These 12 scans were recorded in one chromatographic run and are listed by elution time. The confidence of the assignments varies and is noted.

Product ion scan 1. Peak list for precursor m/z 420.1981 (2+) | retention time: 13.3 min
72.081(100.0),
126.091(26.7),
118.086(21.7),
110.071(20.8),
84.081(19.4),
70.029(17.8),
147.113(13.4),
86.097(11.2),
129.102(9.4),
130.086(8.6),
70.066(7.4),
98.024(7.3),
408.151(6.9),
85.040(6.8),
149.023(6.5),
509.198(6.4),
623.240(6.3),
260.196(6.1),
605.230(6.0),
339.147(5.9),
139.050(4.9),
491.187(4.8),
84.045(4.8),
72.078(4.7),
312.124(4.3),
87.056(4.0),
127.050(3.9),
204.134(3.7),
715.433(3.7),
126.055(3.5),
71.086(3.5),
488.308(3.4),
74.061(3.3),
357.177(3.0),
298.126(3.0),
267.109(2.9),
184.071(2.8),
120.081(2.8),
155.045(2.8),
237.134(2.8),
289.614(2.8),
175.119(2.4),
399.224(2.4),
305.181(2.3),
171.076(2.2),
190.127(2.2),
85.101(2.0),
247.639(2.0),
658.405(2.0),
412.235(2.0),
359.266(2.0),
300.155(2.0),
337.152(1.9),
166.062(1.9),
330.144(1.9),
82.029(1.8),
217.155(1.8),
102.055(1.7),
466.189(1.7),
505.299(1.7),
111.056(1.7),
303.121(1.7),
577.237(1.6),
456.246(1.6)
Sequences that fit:
1. [Delta:H(2)C(2)]-DEHTNVV	strong
Fragment matches:
118.086: y1
217.155: y2
408.151: b3
509.198: b4
623.240: b5
312.124: b5^2
491.187: b4-H2O
605.230: b5-H2O
303.121: b5-H2O^2
267.109: int EH
72.081: Imm-V
74.061: Imm-T
84.045: Imm-E-H2O
87.056: Imm-N
102.055: Imm-E
110.071: Imm-H

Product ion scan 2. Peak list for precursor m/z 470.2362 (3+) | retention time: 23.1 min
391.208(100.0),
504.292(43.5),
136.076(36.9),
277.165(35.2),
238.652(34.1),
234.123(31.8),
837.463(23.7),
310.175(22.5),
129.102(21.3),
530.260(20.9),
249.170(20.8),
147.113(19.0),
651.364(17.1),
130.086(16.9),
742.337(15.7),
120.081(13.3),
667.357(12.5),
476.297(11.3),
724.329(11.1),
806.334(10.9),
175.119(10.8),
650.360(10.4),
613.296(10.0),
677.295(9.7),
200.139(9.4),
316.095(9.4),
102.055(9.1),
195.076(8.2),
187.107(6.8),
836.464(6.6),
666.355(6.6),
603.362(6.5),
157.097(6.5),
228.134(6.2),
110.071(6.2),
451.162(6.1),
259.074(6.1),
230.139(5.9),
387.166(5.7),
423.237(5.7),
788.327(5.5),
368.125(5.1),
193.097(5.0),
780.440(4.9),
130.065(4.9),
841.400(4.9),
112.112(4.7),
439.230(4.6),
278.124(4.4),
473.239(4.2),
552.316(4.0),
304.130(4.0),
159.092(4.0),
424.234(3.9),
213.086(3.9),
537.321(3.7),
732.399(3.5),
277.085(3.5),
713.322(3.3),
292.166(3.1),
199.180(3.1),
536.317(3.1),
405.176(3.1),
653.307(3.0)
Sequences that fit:
1. [Delta:H(2)C(2)]-IHNIVEM[Oxidation]GYYK	strong
Fragment matches:
147.113: y1
310.175: y2
473.239: y3
530.260: y4
677.295: y5
806.334: y6
277.165: b2
391.208: b3
504.292: b4
603.362: b5
732.399: b6
129.102: y1-H2O
130.086: y1-NH3
292.166: y2-H2O
613.296: y5-CH4SO
742.337: y6-CH4SO
788.327: y6-H2O
112.112: a1
249.170: a2
476.297: a4
200.139: int NI-CO
228.134: int NI
259.074: int EM[Oxidation]-H2O
277.085: int EM[Oxidation]
368.125: int M[Oxidation]GY
102.055: Imm-E
110.071: Imm-H
136.076: Imm-Y

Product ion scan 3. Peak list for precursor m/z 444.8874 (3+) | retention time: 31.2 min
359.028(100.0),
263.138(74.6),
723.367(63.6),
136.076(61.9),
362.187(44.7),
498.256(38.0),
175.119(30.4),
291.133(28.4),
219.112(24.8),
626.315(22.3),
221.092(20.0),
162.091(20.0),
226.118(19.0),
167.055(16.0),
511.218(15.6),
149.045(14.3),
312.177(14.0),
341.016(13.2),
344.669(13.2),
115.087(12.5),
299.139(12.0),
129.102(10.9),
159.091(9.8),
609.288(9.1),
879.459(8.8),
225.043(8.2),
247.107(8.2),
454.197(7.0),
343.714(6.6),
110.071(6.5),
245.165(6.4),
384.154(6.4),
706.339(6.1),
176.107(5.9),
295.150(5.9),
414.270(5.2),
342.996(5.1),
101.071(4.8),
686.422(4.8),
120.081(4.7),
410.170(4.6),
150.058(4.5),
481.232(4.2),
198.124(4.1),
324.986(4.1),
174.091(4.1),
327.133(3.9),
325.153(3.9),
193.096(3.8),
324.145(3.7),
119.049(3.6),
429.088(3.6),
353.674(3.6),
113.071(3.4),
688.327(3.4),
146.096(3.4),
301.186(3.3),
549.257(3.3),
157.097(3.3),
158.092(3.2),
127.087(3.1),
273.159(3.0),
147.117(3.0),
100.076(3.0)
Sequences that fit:
1. [Delta:H(2)C(2)]-TYYGVPQWHR	strong
Fragment matches:
175.119: y1
312.177: y2
498.256: y3
626.315: y4
723.367: y5
362.187: y5^2
879.459: y7
291.133: b2
454.197: b3
511.218: b4
158.092: y1-NH3
295.150: y2-NH3
481.232: y3-NH3
609.288: y4-NH3
706.339: y5-NH3
353.674: y5-NH3^2
100.076: a1
263.138: a2
129.102: int GV-CO
157.097: int GV
193.096: int YG-CO
198.124: int PQ-CO
221.092: int YG
226.118: int PQ
299.139: int YY-CO
324.145: int WH
327.133: int YY
384.154: int YYG
549.257: int PQWH
101.071: Imm-Q
110.071: Imm-H
136.076: Imm-Y
159.091: Imm-W

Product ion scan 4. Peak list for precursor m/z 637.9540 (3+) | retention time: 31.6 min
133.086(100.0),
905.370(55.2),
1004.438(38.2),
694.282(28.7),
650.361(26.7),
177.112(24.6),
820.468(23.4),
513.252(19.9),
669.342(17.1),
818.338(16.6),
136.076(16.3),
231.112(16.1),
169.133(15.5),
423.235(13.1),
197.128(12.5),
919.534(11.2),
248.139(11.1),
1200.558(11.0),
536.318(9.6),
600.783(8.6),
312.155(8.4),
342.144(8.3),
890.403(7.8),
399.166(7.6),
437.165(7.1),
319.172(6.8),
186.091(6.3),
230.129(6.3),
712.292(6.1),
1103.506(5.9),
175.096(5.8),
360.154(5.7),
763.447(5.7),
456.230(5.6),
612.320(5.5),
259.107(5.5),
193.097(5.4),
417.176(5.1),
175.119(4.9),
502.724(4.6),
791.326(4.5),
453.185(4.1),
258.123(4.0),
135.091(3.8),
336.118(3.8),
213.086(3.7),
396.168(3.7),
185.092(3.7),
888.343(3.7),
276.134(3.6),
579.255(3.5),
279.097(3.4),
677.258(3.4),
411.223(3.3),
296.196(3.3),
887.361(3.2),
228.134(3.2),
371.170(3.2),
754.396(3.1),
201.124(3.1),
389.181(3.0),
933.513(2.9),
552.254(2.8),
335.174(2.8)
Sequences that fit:
1. QFTGYDPVVSC[+45.9877]GVGHGSR	strong
Fragment matches:
175.119: y1
319.172: y3
456.230: y4
513.252: y5
612.320: y6
669.342: y7
335.174: y7^2
818.338: y8
905.370: y9
453.185: y9^2
1004.438: y10
502.724: y10^2
1103.506: y11
552.254: y11^2
1200.558: y12
600.783: y12^2
276.134: b2
712.292: b6
887.361: y9-H2O
888.343: y9-NH3
258.123: b2-H2O
259.107: b2-NH3
360.154: b3-NH3
417.176: b4-NH3
579.255: b5-H2O
694.282: b6-H2O
890.403: b8-H2O
248.139: a2
169.133: int PV-CO
185.092: int DP-CO
197.128: int PV
213.086: int DP
279.097: int YD
296.196: int PVV
312.155: int DPV
336.118: int GYD
411.223: int DPVV
437.165: int TGYD
136.076: Imm-Y

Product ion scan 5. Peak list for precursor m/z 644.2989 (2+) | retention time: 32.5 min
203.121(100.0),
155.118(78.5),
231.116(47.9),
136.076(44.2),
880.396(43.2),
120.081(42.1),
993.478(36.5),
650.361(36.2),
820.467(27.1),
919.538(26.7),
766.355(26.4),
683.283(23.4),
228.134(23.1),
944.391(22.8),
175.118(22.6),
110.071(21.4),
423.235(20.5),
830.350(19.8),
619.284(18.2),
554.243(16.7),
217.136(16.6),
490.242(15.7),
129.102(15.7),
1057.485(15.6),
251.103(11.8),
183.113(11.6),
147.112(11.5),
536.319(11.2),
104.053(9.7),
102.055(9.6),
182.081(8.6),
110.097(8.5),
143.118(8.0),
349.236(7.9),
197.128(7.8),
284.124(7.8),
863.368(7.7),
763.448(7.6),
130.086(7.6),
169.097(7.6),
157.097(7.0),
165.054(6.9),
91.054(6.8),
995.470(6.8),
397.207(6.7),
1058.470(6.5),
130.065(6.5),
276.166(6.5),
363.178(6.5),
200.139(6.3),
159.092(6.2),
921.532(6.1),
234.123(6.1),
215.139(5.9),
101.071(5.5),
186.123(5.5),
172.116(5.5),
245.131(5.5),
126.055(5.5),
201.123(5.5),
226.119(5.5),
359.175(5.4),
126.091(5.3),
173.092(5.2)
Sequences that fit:
1. VMLNFETM[Oxidation]MR	weak
2. VMLNFETMM[Oxidation]R	weak
The doubt is over which residue is modified.
Fragment matches, taking the likeliest candidate:
175.118: y1
554.243: y4
683.283: y5
830.350: y6
944.391: y7
1057.485: y8
231.116: b2
490.242: y4-CH4SO
619.284: y5-CH4SO
766.355: y6-CH4SO
880.396: y7-CH4SO
993.478: y8-CH4SO
203.121: a2
359.175: int MLN
102.055: Imm-E
104.053: Imm-M
120.081: Imm-F

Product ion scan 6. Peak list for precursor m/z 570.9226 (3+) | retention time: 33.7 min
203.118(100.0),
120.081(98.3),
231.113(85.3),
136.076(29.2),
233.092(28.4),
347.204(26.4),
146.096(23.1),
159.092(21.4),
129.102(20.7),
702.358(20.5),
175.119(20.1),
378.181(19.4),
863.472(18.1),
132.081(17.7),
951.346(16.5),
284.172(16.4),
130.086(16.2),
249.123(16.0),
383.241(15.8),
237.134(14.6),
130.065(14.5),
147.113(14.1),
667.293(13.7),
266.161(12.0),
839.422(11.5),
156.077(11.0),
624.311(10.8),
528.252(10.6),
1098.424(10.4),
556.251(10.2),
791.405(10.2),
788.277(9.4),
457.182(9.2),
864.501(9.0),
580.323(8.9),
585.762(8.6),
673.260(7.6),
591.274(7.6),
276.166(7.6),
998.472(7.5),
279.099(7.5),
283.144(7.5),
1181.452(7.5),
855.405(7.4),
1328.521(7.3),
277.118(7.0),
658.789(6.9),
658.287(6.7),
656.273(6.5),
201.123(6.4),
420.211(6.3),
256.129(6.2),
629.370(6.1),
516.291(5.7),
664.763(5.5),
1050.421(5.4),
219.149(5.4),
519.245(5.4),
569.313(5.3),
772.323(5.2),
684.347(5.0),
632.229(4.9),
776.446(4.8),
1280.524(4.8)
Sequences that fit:
1. [Delta:H(2)C(2)]-FGFYDTDHGFDVHK	strong
Fragment matches:
147.113: y1
284.172: y2
383.241: y3
702.358: y6
839.422: y7
420.211: y7^2
528.252: y9^2
585.762: y10^2
667.293: y11^2
231.113: b2
378.181: b3
656.273: b5
1328.521: b11
664.763: b11^2
129.102: y1-H2O
130.086: y1-NH3
266.161: y2-H2O
684.347: y6-H2O
519.245: y9-H2O^2
658.287: y11-H2O^2
146.096: a1
203.118: a2
237.134: int VH
279.099: int YD
457.182: int DHGF
120.081: Imm-F
136.076: Imm-Y
658.789: y11-H2O^2 isotope

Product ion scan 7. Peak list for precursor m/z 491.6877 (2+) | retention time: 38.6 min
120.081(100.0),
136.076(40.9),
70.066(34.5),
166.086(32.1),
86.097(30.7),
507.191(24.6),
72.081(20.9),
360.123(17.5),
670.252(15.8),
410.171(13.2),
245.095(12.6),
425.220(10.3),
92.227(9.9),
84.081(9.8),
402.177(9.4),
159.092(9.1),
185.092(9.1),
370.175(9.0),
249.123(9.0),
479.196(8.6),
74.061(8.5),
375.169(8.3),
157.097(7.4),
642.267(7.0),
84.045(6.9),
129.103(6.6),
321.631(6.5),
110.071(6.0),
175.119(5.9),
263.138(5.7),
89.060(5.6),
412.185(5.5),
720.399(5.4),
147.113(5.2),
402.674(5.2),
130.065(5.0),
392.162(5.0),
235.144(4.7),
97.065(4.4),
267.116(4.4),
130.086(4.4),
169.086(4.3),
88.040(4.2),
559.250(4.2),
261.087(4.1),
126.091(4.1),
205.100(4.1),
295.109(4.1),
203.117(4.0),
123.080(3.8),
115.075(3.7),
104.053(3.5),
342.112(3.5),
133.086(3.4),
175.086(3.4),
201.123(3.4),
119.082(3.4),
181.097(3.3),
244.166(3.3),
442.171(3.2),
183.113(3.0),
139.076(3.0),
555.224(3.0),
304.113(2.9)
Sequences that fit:
1. DPMYYM[Oxidation]F	very weak
2. DPM[Oxidation]YYMF	very weak
The doubt is over which residue is modified.
Fragment matches, taking the likeliest candidate:
166.086: y1
507.191: b4
670.252: b5
249.123: y2-CH4SO
295.109: y2-H2O
412.185: y3-CH4SO
88.040: a1
185.092: a2
479.196: a4
392.162: int PMY
555.224: int PMYY
70.066: Imm-P
104.053: Imm-M
120.081: Imm-F
136.076: Imm-Y

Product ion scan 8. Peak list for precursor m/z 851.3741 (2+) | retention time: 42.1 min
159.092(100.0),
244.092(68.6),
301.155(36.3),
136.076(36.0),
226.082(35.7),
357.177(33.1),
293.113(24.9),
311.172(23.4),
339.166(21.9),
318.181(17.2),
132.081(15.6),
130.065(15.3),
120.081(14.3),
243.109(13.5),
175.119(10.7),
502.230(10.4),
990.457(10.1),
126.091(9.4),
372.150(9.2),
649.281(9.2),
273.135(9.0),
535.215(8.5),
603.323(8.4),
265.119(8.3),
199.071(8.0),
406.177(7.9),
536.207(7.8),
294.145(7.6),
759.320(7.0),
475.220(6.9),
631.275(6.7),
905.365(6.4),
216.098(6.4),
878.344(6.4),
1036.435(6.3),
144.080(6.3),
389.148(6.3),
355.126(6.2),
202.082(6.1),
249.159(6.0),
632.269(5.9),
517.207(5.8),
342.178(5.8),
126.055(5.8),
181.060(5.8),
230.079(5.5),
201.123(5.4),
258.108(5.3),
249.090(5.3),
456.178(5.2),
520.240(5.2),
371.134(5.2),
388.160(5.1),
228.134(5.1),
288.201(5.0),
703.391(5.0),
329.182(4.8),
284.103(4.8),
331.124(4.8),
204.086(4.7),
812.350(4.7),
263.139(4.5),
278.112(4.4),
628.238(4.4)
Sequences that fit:
1. ENIYEYNQESNWL	very strong
Fragment matches:
318.181: y2
244.092: b2
357.177: b3
520.240: b4
649.281: b5
812.350: b6
226.082: b2-H2O
339.166: b3-H2O
502.230: b4-H2O
631.275: b5-H2O
1036.435: b8-H2O
216.098: a2
329.182: a3
202.082: int SN
228.134: int NI
243.109: int NQ
258.108: int QE
265.119: int YE-CO
278.112: int YN
293.113: int YE
331.124: int ESN
372.150: int NQE
388.160: int SNW
456.178: int YEY
517.207: int ESNW
535.215: int EYNQ
136.076: Imm-Y
159.092: Imm-W

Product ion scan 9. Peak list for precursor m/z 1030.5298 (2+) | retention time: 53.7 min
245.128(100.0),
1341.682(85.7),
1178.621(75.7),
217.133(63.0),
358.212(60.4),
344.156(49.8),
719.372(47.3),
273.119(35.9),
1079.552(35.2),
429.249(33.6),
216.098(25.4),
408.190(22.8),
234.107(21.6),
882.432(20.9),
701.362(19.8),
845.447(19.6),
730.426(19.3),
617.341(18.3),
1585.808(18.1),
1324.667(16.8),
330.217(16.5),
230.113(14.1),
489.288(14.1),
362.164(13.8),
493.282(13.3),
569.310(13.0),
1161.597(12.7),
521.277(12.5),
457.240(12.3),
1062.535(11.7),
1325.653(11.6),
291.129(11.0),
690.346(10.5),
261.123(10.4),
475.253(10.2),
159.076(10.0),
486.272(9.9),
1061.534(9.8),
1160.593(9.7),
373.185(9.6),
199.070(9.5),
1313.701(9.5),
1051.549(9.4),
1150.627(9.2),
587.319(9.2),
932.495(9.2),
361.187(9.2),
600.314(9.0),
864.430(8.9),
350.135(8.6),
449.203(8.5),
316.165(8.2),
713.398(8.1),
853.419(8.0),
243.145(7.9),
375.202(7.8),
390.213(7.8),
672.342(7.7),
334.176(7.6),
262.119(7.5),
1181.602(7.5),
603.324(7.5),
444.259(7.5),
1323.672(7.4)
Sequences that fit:
1. KNFVQIDSFVYPFIAGTN	very strong
Fragment matches:
234.107: y2
291.129: y3
362.164: y4
475.253: y5
719.372: y7
882.432: y8
243.145: b2
390.213: b3
489.288: b4
617.341: b5
730.426: b6
845.447: b7
932.495: b8
1079.552: b9
1178.621: b10
1341.682: b11
1585.808: b13
216.098: y2-H2O
273.119: y3-H2O
344.156: y4-H2O
457.240: y5-H2O
701.362: y7-H2O
864.430: y8-H2O
373.185: b3-NH3
600.314: b5-NH3
713.398: b6-NH3
1061.534: b9-H2O
1062.535: b9-NH3
1161.597: b10-NH3
1323.672: b11-H2O
1324.667: b11-NH3
1150.627: a10
159.076: int GT
217.133: int PF-CO
230.113: int AGT
245.128: int PF
261.123: int YP
262.119: int NF
316.165: int SFV-H2O
334.176: int SFV
350.135: int DSF
358.212: int PFI
361.187: int NFV
375.202: int FVQ
408.190: int YPF
429.249: int PFIA
449.203: int DSFV
486.272: int PFIAG
521.277: int YPFI
587.319: int PFIAGT

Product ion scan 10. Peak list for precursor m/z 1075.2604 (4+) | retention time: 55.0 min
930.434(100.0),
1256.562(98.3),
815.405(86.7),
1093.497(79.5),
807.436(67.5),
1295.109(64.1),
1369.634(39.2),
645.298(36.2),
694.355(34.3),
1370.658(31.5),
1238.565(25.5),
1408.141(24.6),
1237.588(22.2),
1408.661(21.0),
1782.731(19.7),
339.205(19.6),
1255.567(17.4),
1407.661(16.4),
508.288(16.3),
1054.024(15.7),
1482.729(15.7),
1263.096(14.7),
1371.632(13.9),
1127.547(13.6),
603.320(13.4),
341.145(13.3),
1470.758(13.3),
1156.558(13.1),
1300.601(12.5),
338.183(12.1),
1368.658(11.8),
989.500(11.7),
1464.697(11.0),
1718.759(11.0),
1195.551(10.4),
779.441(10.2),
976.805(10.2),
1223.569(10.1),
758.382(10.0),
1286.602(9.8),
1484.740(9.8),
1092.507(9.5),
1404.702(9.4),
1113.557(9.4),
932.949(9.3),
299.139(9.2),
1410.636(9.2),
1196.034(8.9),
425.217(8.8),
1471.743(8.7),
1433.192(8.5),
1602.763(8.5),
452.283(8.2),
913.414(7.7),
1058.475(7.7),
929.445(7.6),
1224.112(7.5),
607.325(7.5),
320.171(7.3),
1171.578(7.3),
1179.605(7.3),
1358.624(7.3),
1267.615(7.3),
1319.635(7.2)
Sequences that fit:
1. LSHGLGEIPQFSWFHQIEM[Oxidation]GYDPQLIYYN[Deamidated]GIGYSYR isolated at M+2	strong
Fragment matches:
425.217: y3
645.298: y5
758.382: y6
815.405: y7
930.434: y8
1093.497: y9
1256.562: y10
1369.634: y11
1482.729: y12
338.183: b3
508.288: b5
694.355: b7
807.436: b8
1179.605: b11
932.949: b16^2
989.500: b17^2
1054.024: b18^2
1127.547: b19^2
1237.588: b21^2
1295.109: b22^2
1407.661: b24^2
913.414: y8-NH3
1238.565: y10-H2O
1464.697: y12-H2O
320.171: b3-H2O
1286.602: b22-NH3^2
779.441: a8
339.205: int IPQ
341.145: int DPQ

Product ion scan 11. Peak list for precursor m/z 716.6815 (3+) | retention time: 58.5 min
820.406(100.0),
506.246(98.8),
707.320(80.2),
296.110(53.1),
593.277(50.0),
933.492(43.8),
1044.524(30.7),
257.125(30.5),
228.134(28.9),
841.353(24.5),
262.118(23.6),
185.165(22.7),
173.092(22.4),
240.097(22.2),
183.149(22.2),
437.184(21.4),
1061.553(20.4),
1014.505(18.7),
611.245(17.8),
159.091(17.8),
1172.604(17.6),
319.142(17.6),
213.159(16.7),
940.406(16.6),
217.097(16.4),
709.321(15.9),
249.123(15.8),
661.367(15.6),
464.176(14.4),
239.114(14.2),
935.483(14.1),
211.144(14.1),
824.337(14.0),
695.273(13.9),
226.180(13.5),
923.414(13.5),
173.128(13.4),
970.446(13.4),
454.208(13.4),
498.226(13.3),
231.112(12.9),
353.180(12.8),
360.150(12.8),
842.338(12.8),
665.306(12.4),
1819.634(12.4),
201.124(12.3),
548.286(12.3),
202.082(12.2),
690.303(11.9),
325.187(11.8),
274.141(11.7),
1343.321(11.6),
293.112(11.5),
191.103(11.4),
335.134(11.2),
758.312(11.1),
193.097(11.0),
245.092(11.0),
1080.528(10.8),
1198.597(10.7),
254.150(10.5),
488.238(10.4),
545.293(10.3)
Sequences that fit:
1. FNGYEFTVQQLINSPIC[+45.9877]K isolated at M+1	strong
Fragment matches:
296.110: y2
506.246: y4
593.277: y5
707.320: y6
820.406: y7
933.492: y8
1061.553: y9
262.118: b2
319.142: b3
611.245: b5
758.312: b6
488.238: y4-H2O
1044.524: y9-NH3
245.092: b2-NH3
841.353: b7-H2O
842.338: b7-NH3
173.128: int TV-CO
183.149: int PI-CO
201.124: int TV
202.082: int NS
211.144: int PI
228.134: int VQ
231.112: int FT-H2O
249.123: int FT
257.125: int QQ
293.112: int YE
335.134: int NGY
464.176: int NGYE

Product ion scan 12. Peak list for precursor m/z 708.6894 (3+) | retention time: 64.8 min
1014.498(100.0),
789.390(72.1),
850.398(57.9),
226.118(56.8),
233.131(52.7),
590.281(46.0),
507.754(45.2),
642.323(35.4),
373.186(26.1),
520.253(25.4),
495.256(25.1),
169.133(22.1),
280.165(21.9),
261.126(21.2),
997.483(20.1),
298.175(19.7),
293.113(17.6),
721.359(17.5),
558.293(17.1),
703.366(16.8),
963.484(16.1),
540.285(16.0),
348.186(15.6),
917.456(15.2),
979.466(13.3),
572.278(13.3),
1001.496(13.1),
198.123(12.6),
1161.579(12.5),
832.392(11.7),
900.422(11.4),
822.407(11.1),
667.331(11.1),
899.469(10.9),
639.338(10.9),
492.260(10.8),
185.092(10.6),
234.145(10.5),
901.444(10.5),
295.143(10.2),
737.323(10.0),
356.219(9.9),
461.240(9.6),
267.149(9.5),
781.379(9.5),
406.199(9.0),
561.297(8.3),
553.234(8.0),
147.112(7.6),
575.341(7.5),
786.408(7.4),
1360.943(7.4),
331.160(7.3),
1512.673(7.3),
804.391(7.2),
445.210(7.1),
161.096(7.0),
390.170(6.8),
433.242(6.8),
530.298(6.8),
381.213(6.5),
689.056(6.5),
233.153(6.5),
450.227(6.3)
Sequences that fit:
1. M[Oxidation]LPSIYEIFPQFFFNSK	very strong
Fragment matches:
147.112: y1
234.145: y2
348.186: y3
495.256: y4
642.323: y5
789.390: y6
917.456: y7
1014.498: y8
507.754: y8^2
1161.579: y9
261.126: b2
445.210: b4
558.293: b5
721.359: b6
850.398: b7
963.484: b8
331.160: y3-NH3
900.422: y7-NH3
450.227: y7-H2O^2
997.483: y8-NH3
572.278: y9-H2O^2
381.213: b4-CH4SO
540.285: b5-H2O
832.392: b7-H2O
233.131: a2
530.298: a5
822.407: a7
185.092: int PS
198.123: int PQ-CO
226.118: int PQ
267.149: int FF-CO
280.165: int LPS-H2O
293.113: int YE
295.143: int FF
298.175: int LPS
373.186: int FPQ
406.199: int IYE
461.240: int PSIY
520.253: int FPQF
590.281: int PSIYE
703.366: int PSIYEI

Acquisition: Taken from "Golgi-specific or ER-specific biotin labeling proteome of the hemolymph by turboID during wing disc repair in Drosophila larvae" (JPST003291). Organism(s): Drosophila melanogaster. Larval hemolymph was collected; biotinylated proteins were captured on NeutrAvidin beads, trypsin-digested and desalted on SDB tips. Peptides ran on EASY-nLC 1200 with a C18 nano column and Q Exactive in data-dependent mode, with label-free quantification. Conditions of this sample: material: larval hemolymph; genotype: fat body Mgat2-V5-TurboID (Golgi-targeted); treatment: wing disc ablation. The digest was prepared with trypsin. Instrument: Q Exactive (fragmentation by HCD).